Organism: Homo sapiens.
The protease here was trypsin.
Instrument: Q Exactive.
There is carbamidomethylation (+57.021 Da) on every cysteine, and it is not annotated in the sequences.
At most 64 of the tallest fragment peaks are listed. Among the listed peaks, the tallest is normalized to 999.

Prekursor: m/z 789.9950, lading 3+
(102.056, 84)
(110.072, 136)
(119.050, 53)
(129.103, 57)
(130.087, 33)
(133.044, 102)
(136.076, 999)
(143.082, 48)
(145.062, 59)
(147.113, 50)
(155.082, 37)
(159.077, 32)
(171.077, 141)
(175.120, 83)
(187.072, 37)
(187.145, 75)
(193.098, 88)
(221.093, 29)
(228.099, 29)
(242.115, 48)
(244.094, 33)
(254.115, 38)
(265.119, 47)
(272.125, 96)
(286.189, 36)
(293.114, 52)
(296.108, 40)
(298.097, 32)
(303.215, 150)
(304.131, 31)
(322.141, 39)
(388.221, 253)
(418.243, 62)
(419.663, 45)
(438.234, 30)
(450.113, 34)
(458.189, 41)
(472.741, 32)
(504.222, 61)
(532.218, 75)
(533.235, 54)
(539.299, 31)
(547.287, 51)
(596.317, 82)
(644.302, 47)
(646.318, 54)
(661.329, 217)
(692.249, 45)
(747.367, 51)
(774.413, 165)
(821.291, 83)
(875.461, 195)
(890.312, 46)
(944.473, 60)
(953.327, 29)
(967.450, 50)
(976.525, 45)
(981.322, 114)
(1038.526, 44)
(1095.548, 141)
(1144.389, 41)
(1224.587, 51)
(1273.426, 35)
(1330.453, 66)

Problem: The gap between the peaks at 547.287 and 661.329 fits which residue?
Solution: The spacing of 114.042 matches asparagine (N), whose residue mass is 114.043.

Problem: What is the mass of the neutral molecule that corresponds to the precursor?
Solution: Neutral mass = 3 × (m/z − 1.00728) = 2366.963 Da.

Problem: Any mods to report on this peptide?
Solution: No modification to report.

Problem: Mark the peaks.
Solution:
- y1, 147.113
- y2, 303.215
- y3, 418.243
- y4, 547.287
- y5, 661.329
- y6, 774.413
- y7, 875.461
- y7^2, 438.234
- y8, 1038.526
- y9, 1095.548
- y10, 1224.587
- b2, 145.062
- b5, 532.218
- b6, 692.249
- b7, 821.291
- b8, 981.322
- b9, 1144.389
- b10, 1273.426
- b11, 1330.453
- y1-18, 129.103
- y1-17, 130.087
- y2-17, 286.189
- y5-17, 644.302
- a5, 504.222
- a8, 953.327
- internal EG-28, 159.077
- internal EG, 187.072
- internal GY-28, 193.098
- internal GY, 221.093
- internal NE, 244.094
- internal YT, 265.119
- internal YE, 293.114
- internal HC, 298.097
- internal GYT-18, 304.131
- internal GYT, 322.141
- internal CEC, 450.113
- imm. E, 102.056
- imm. H, 110.072
- imm. C(cam), 133.044
- imm. Y, 136.076

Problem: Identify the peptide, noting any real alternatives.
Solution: SGSYHCECYEGYTLNEDRK
P(correct): 99%

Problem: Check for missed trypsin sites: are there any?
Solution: Yes, 1; the enzyme did not cut after R18.